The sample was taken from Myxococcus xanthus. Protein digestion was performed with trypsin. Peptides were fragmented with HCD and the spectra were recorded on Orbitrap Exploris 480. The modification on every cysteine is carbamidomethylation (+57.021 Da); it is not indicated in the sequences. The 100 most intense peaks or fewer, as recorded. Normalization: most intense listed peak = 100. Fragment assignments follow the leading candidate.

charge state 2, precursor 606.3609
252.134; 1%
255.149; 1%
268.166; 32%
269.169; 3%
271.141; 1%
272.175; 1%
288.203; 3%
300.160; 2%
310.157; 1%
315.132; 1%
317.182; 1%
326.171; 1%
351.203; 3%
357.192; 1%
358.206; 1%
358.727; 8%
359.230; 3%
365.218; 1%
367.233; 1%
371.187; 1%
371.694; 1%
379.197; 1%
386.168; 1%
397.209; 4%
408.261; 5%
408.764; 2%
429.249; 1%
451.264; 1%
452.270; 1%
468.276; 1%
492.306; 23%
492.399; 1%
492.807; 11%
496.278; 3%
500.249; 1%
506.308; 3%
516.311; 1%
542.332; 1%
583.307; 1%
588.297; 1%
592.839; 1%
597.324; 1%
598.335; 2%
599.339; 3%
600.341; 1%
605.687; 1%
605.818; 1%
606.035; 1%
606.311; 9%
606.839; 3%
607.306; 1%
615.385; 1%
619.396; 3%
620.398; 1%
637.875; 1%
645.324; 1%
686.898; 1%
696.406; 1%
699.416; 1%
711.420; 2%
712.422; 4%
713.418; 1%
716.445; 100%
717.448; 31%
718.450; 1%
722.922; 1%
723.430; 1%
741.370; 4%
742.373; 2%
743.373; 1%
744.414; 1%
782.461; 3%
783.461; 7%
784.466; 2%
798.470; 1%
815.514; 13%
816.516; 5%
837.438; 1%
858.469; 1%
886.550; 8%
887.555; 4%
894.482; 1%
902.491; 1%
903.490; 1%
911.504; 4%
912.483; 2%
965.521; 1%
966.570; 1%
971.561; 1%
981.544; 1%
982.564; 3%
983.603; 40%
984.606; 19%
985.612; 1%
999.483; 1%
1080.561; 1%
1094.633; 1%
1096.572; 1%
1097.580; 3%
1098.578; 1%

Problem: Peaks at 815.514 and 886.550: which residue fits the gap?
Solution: The peaks are 71.036 apart, matching alanine (A) with residue mass 71.037.

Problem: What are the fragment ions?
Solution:
288.203  y(2)
506.308  y(4)
619.396  y(5)
716.445  y(6)
358.727  y(6)(2+)
815.514  y(7)
408.261  y(7)(2+)
886.550  y(8)
983.603  y(9)
492.306  y(9)(2+)
326.171  b(3)
397.209  b(4)
496.278  b(5)
699.416  y(6)-NH3
966.570  y(9)-NH3
1094.633  y(10)-H2O
379.197  b(4)-H2O
268.166  PAV internal
365.218  PAVP internal
429.249  PLFA internal
542.332  PLFAI internal
269.169  PAV internal+i
359.230  y(6)(2+)+i
408.764  y(7)(2+)+i
492.807  y(9)(2+)+i
620.398  y(5)+i
717.448  y(6)+i
718.450  y(6)+2i
816.516  y(7)+i
887.555  y(8)+i
984.606  y(9)+i
985.612  y(9)+2i

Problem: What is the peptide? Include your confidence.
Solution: VEPAVPLFAIR [0.99]
Likely interfering peptide: LDAQALFYLR/2 at m/z 605.34, with y(3) 451.264, y(4) 598.335, y(5) 711.420, y(6) 782.461, y(9) 1096.572